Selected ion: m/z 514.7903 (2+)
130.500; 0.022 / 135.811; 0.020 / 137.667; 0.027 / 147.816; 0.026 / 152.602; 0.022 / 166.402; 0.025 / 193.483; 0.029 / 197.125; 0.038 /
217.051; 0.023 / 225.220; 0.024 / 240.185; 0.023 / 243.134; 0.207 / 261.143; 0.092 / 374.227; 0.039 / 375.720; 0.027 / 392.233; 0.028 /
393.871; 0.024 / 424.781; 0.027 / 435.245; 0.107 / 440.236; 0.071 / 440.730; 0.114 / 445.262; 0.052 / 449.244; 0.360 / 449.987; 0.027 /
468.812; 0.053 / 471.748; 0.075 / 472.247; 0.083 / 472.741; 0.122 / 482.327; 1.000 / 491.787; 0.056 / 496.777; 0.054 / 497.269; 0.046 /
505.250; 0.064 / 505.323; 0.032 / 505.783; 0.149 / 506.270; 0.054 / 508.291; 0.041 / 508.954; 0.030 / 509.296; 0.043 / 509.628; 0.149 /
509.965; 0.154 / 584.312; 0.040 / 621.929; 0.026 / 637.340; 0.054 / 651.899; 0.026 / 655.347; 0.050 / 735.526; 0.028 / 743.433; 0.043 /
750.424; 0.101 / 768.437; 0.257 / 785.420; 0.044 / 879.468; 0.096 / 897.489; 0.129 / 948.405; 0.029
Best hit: ERLGQALEL [0.95]
Error: -0.2 ppm
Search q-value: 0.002
Source protein: Aldehyde dehydrogenase family 16 member A1 (ALDH16A1, Q8IZ83)
Residues: 433-441
Neutral mass: 1027.566 Da
Peak labels: 243.134: y2-H2O+, 261.143: y2+, 374.227: y3+, 375.720: b7-H2O++, 440.236: b8-H2O++, 440.730: b8-NH3++, 445.262: y4+, 449.244: b8++, 505.783: precursor-H2O++, 506.270: precursor-NH3++, 584.312: b5+, 637.340: b6-H2O+, 655.347: b6+, 743.433: y7+, 750.424: b7-H2O+, 768.437: b7+, 879.468: b8-H2O+, 897.489: b8+

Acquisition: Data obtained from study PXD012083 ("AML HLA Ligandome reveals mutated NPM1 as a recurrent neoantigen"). The specimen is from Homo sapiens. The sample: material: peripheral blood mononuclear cells; clinical group: acute myeloid leukemia; extract: HLA-bound peptides (immunoprecipitation). Was there a digestion step? No, the peptides were measured without protease treatment. Fragment ions were generated by CID.